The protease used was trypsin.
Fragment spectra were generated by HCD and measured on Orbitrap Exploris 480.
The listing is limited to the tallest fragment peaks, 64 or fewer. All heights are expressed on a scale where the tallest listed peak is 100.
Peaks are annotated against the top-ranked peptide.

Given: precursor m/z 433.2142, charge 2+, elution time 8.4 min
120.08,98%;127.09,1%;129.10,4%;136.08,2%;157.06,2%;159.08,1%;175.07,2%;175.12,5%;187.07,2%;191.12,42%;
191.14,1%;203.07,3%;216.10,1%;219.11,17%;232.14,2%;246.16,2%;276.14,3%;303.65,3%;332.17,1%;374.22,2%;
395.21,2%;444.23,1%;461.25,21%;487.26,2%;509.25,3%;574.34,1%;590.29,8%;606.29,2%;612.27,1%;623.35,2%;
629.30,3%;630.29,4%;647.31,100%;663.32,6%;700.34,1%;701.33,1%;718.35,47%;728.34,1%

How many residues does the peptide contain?
Residue count: 8.

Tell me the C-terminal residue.
Arginine (R)

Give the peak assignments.
175.12 y1, 246.16 y2, 374.22 y3, 461.25 y4, 590.29 y5, 647.31 y6, 718.35 y7, 219.11 b2, 276.14 b3, 444.23 y4-NH3, 629.30 y6-H2O, 630.29 y6-NH3, 700.34 y7-H2O, 701.33 y7-NH3, 191.12 a2, 159.08 internal GE-CO, 187.07 internal GE, 216.10 internal SQ, 120.08 immonium F

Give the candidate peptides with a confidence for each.
FAGESQAR
ID confidence: 0.99
Also possible: none

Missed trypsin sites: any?
Missed sites: 0.

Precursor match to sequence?
The expected m/z is 433.2118, making the error +5.6 ppm.

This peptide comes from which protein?
Rubrerythrin family protein (GFC01_13275, A0A6N7ITF4, Desulfofundulus thermobenzoicus), residues 16 to 23; number of other genes with the same peptide: 1.

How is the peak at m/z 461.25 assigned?
The ion observed at m/z 461.25 is y4. It represents the last 4 residues (SQAR), charge 1+.